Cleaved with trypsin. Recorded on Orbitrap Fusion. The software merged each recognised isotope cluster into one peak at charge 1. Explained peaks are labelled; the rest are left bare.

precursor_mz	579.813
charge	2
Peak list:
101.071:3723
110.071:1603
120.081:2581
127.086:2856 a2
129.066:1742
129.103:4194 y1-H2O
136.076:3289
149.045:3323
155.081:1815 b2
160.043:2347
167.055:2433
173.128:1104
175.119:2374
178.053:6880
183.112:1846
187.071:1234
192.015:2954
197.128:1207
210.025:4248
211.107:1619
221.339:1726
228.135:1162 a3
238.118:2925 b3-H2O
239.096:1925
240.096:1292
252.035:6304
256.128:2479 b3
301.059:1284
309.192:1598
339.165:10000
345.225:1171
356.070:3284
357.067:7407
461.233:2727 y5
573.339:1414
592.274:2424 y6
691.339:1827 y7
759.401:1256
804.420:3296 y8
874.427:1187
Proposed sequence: GPTVLVMGAEGK, 0.99
Bond coverage: 6 of 11 | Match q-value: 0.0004 | Measured neutral mass: 1157.611 Da